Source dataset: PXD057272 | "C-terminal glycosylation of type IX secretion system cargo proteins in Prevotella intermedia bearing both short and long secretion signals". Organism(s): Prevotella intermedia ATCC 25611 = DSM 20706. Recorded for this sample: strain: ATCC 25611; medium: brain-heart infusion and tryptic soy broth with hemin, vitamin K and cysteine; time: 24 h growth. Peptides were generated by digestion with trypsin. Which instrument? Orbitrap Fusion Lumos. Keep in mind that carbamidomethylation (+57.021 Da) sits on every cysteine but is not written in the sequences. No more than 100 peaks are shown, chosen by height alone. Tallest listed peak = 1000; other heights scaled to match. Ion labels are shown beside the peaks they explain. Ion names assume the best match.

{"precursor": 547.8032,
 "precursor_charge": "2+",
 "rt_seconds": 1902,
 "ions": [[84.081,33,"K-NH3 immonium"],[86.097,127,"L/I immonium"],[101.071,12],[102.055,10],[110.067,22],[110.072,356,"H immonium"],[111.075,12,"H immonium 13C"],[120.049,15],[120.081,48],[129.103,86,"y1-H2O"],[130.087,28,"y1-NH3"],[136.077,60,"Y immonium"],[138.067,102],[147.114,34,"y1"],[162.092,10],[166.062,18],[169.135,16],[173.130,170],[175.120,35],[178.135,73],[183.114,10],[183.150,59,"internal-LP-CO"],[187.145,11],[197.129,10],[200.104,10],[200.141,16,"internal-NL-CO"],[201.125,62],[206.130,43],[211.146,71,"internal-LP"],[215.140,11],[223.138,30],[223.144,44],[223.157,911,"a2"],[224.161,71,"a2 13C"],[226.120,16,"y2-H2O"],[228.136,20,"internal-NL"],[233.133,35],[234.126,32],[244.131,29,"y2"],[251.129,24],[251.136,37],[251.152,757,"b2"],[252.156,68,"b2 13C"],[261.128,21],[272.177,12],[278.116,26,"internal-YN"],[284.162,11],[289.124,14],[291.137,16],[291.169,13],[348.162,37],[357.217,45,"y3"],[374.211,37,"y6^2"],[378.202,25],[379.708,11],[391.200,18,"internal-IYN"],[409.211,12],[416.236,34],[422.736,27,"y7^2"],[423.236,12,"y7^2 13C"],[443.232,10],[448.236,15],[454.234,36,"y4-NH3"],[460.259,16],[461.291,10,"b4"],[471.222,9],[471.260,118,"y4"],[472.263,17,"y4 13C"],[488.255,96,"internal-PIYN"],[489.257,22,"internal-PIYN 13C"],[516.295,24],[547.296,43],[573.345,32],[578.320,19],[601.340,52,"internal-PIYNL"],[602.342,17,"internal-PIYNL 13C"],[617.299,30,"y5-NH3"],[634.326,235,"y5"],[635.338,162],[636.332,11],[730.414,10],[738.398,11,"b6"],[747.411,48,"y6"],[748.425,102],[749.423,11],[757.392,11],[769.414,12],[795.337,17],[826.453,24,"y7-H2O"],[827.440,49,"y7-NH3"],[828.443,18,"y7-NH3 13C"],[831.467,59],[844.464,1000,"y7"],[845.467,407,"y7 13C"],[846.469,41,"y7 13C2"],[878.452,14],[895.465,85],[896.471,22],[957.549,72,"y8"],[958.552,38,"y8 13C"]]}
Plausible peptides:
- HLPIYNLD[Dehydrated]K, probability 0.90
PTMs: dehydration on D8
Intensity explained: 75%
Backbone bonds with an ion: 8 of 8
Precursor neutral mass: 1093.592 Da
Stretches of unproven order: none